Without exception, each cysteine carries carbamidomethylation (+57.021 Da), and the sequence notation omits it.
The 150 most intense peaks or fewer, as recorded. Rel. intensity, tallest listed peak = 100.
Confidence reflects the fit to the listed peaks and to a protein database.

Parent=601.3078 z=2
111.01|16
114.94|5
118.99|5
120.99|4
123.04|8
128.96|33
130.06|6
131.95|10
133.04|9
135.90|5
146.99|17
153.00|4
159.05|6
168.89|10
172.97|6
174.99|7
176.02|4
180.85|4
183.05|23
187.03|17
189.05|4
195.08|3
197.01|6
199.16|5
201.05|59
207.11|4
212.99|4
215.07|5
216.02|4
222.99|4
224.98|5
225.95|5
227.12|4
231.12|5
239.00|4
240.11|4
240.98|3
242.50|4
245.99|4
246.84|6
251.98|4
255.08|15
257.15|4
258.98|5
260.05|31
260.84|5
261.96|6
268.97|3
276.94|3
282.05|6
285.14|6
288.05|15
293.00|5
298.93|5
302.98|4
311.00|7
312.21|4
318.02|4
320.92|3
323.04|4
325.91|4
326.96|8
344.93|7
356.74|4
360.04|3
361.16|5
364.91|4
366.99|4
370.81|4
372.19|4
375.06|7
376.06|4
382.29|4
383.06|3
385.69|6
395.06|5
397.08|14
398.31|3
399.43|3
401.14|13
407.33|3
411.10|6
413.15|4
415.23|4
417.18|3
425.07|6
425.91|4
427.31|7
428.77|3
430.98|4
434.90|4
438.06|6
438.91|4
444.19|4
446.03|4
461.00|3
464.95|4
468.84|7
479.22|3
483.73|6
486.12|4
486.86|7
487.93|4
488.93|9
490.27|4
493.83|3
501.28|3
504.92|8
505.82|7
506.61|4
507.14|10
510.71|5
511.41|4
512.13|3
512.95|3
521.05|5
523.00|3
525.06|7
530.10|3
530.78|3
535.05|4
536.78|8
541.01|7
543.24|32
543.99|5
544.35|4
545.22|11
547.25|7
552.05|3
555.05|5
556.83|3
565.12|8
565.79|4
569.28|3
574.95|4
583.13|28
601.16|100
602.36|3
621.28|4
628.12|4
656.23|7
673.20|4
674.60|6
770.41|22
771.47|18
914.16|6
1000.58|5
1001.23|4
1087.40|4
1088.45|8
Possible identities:
1) ISDDPQ(deam)TVVAR | uncertain
Annotated peaks: 172.97 is a(2), 174.99 is y(1), 183.05 is b(2)-H2O, 201.05 is b(2), 245.99 is y(2), 288.05 is a(3), 413.15 is b(4)-H2O, 427.31 is y(4)-NH3, 430.98 is b(4), 444.19 is y(4), 545.22 is y(5), 1088.45 is y(10)

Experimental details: Source organism: Arabidopsis thaliana. The sample: material: inflorescence. The peptides come from proteins digested with trypsin. Spectra were recorded on Orbitrap Fusion using HCD fragmentation. Fragment m/z values are accurate only to about 0.5.